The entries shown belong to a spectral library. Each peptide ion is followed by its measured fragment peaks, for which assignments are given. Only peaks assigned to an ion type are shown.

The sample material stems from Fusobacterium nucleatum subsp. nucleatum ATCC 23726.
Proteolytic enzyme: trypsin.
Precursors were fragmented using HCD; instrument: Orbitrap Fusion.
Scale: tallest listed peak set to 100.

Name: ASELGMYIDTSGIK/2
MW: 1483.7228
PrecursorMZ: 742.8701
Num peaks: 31
129.10 11 y1-H2O
130.09 8 y1-NH3
131.08 12 a2
136.08 21 Imm-Y
141.07 37 b2-H2O
147.11 19 y1
159.08 24 b2
171.08 8 TS-H2O internal
189.09 13 TS internal
199.07 25 SE-H2O internal
215.14 19 EL-CO internal
217.08 32 SE internal
225.12 9 EL-H2O internal
243.13 8 EL internal
270.11 100 b3-H2O
288.12 34 b3
300.16 8 ELG internal
312.16 8 SEL-H2O internal
317.22 29 y3
330.17 13 SEL internal
352.13 16 GMY internal
361.14 9 DTSG internal
392.18 8 YID internal
404.25 34 y4
505.30 55 y5
620.33 52 y6
733.41 46 y7
896.47 66 y8
1027.51 26 y9
1084.53 89 y10
1197.62 19 y11
How sure: 99%

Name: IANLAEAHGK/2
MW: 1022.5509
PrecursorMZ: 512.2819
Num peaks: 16
110.07 24 Imm-H
129.10 100 y1-H2O
130.09 16 y1-NH3
147.11 27 y1
157.13 41 a2
185.13 34 b2
204.13 23 y2
271.18 37 a3
299.17 29 b3
341.19 29 y3
412.23 22 y4
541.27 17 y5
612.31 47 y6
725.39 17 y7
839.44 26 y8
910.47 24 y9
How sure: 99%

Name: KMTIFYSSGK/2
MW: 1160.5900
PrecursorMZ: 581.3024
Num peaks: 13
120.08 27 Imm-F
129.10 100 y1-H2O
130.09 21 y1-NH3
136.08 20 Imm-Y
147.11 27 y1
204.13 14 y2
291.17 20 y3
362.21 9 TIF internal
378.20 29 y4
541.26 23 y5
688.33 30 y6
902.47 22 y8
1033.50 13 y9
How sure: 99%

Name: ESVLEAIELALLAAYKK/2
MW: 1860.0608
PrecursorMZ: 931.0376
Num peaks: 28
199.07 48 b2-H2O
215.14 16 LE-CO internal
217.08 33 b2
243.13 57 LE internal
275.21 20 y2
292.17 23 YK internal
298.14 100 b3-H2O
314.17 58 LEA internal
316.15 58 b3
411.23 35 b4-H2O
427.26 27 LEAI internal
429.24 21 b4
438.27 33 y3
443.22 16 EAIE internal
509.31 40 y4
540.27 20 b5-H2O
580.35 49 y5
611.31 26 b6-H2O
629.32 19 b6
693.43 34 y6
806.52 32 y7
877.55 53 y8
990.64 45 y9
1119.68 82 y10
1232.76 62 y11
1303.80 71 y12
1432.85 48 y13
1545.93 17 y14
How sure: 99%

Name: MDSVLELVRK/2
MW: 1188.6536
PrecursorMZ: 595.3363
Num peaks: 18
129.10 20 y1-H2O
159.11 21 SV-CO internal
187.11 12 SV internal
215.14 25 LE-CO internal
219.08 17 a2
243.13 13 LE internal
247.08 45 b2
316.10 42 b3-H2O
334.11 37 b3
402.28 14 y3
415.17 11 b4-H2O
515.37 31 y4
586.83 35 p-NH3++
644.41 59 y5
757.49 100 y6
856.56 20 y7
943.59 37 y8
1058.62 31 y9
How sure: 99%

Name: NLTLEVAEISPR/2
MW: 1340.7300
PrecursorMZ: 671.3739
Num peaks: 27
175.12 13 y1
183.11 22 IS-H2O internal
187.14 26 LT-CO internal
197.13 8 LT-H2O internal
200.14 100 a2
201.12 6 IS internal
211.11 15 b2-NH3
215.14 23 LT internal
228.13 54 b2
243.13 11 LE internal
255.15 25 y2-NH3
272.17 21 y2
300.16 7 EVA internal
311.17 62 b3-H2O
312.16 9 b3-NH3
329.18 22 b3
342.18 12 y3-NH3
344.18 13 TLE internal
359.20 27 y3
424.26 9 b4-H2O
472.29 38 y4
601.33 29 y5
771.44 78 y7
882.47 13 y8-H2O
900.48 95 y8
1013.56 74 y9
1114.61 92 y10
How sure: 99%